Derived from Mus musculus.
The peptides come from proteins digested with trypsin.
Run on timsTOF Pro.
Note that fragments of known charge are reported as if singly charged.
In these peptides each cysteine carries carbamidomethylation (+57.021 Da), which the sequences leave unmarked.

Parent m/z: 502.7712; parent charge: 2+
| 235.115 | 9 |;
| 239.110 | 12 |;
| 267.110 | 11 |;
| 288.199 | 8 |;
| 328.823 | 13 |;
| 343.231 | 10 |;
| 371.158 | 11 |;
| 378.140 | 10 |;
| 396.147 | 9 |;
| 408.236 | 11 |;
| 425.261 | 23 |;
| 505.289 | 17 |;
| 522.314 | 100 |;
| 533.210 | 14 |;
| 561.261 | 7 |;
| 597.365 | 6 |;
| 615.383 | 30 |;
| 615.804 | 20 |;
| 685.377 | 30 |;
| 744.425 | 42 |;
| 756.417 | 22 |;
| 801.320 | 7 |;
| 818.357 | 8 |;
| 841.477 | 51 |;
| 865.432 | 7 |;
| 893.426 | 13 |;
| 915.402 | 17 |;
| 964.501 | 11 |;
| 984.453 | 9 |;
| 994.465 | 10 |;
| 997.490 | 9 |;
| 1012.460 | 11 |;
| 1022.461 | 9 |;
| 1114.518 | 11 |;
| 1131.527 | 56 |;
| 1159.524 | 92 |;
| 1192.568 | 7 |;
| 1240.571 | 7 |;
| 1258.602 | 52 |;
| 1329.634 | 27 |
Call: YPEGSKPVK
P(correct): 85%
Other contenders: YPEGGQILK, 15%
More than one sequence is compatible with the scan.
Mods: none
Formula: C46H73N11O14
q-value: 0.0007
Protein: Transgelin (Tagln, P37804)
Precursor neutral mass: 1003.528 Da
Stretches of unproven order: G4-K6, P7-K9
Identified fragments for the first candidate: 343.231 y3 | 597.365 y6-H2O | 615.383 y6 | 744.425 y7 | 841.477 y8